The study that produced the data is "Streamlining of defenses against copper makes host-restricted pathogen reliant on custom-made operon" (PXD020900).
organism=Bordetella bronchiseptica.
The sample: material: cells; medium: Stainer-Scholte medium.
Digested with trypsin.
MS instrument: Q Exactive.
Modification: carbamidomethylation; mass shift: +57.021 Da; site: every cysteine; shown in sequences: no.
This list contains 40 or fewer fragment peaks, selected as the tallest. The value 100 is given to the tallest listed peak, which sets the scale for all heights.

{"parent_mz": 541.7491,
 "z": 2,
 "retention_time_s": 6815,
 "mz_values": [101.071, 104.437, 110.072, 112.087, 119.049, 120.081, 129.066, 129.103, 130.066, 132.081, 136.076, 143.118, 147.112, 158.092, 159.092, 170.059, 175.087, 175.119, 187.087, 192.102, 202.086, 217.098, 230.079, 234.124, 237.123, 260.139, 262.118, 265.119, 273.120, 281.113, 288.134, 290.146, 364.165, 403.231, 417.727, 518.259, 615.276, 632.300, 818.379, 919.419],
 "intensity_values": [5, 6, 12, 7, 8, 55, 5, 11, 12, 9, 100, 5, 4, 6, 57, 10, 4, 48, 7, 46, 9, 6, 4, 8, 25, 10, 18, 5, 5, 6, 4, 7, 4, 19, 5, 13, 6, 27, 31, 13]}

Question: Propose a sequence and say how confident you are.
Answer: YTWNDIDR
Confidence: 0.99

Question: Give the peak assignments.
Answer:
112.087 → R-NH3 immonium
136.076 → Y immonium
158.092 → y1-NH3
159.092 → W immonium
175.119 → y1
230.079 → int ND
237.123 → a2
260.139 → int TW-CO
265.119 → b2
273.120 → y2-NH3
288.134 → int TW
290.146 → y2
403.231 → y3
518.259 → y4
615.276 → y5-NH3
632.300 → y5
818.379 → y6
919.419 → y7

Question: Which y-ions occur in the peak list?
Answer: y1, y2, y3, y4, y5, y6 and y7.

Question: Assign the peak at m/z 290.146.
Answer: The ion observed at m/z 290.146 is y2. It represents the last 2 residues (DR), charge 1+.

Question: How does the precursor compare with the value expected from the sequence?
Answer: With a calculated m/z of 541.7487, the error comes to +0.7 ppm.